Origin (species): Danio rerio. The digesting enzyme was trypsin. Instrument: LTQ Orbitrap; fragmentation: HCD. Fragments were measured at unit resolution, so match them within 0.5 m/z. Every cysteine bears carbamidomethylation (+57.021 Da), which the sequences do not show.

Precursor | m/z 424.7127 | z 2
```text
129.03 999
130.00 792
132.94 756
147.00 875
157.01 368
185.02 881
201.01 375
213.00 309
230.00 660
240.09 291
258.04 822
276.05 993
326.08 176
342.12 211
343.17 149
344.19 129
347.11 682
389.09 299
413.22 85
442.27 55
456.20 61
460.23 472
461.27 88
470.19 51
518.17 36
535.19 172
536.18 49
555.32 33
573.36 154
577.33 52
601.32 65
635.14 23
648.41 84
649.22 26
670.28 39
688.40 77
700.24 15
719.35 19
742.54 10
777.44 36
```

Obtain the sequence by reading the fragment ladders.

Since the precursor at m/z 424.7127 has charge 2+, its neutral mass is 847.411 Da.

y series, reading in from the C-terminus, initial value water plus a proton (19.018):
y1 147.00: +127.98 = K/Q
y2 276.05: +129.05 = E
y4 460.23: +184.18 = a gap that may be A + L/I, or P + S (this step gives no order)
y6 719.35: +259.12 = a gap that may be C(+57.02) + V, or K/Q + M (this step gives no order)
Remaining mass between the last y ion and MH+: 129.07 = E

b series, N-terminal residue first, counted from a proton (1.007):
b2 258.04: +257.03 = a gap that may be A + W, or C(+57.02) + P, or E + K/Q, or R + T (this step gives no order)
b 573.36: +315.32 = a gap that may be E + W (this step gives no order)
End of the b ladder to MH+ - H2O: 257.05 = a gap that may be A + W, or C(+57.02) + P, or E + K/Q, or R + T (this step gives no order)

Between the cleavages of b 258.04 and y 719.35, by the precursor mass: 127.96 = K/Q
Between the cleavages of b 258.04 and y 460.23, by the precursor mass: 131.16 = M

The steps fix E(K/Q)M<184.18>E(K/Q), where a mass stands for residues that they leave open.

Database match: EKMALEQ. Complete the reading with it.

184.18 Da is AL, whose residues add up to 184.121.
Total: 847.411 Da calculated, 847.411 Da from the precursor.

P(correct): 98%
Explained peaks: 129.03 -> y1-H2O | 147.00 -> y1 | 230.00 -> a2 | 240.09 -> b2-H2O | 258.04 -> b2 | 276.05 -> y2 | 389.09 -> b3 or y3 | 460.23 -> y4 | 461.27 -> y4+i | 555.32 -> b5-H2O | 573.36 -> b5 | 719.35 -> y6